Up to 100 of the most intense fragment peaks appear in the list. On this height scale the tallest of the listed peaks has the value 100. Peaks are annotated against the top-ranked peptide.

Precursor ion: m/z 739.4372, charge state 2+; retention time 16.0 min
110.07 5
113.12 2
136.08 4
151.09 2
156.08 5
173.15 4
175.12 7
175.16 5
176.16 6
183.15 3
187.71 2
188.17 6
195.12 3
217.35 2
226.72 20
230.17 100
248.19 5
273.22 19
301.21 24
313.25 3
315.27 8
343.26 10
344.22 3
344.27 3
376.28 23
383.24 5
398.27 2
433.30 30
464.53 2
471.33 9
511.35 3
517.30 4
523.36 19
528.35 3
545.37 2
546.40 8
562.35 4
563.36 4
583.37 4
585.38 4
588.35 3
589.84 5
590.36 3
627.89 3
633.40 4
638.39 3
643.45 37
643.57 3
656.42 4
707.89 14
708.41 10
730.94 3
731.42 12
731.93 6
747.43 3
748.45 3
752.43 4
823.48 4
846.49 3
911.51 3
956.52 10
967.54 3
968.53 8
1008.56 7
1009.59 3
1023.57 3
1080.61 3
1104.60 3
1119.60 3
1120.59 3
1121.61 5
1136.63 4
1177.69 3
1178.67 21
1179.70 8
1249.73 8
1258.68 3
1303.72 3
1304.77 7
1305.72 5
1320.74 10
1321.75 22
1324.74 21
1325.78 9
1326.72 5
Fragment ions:
* 136.08 = imm Y
* 230.17 = tag ion
* 273.22 = a1
* 301.21 = b1
* 376.28 = y1
* 398.27 = b2
* 433.30 = y2
* 511.35 = b3
* 562.35 = y3
* 633.40 = y4
* 730.94 = precursor-NH3++
* 731.42 = b5
* 747.43 = y5
* 967.54 = y7
* 1080.61 = y8
* 1177.69 = y9
What it could be: {"(tmt)-APLGYNAEGK(tmt)": "99%"}
Molecular formula: C61[13C]8H110N14[15N]2O19
Precursor error: +17.3 ppm
Explained intensity: 35%
Bond coverage: 8 of 9
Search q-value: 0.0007
Protein: NADH-cytochrome b5 reductase-like protein (CBR2, P83291)
Residues: 118-127
Taxon: Arabidopsis thaliana
Measured neutral mass: 1476.860 Da
Stretches of unproven order: G4-Y5

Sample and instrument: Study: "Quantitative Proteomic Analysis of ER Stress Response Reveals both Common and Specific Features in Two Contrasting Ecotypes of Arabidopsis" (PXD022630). Sample from Arabidopsis thaliana. The sample: material: whole seedlings. Protease for the digest: trypsin. Run on Q Exactive, fragmented with HCD.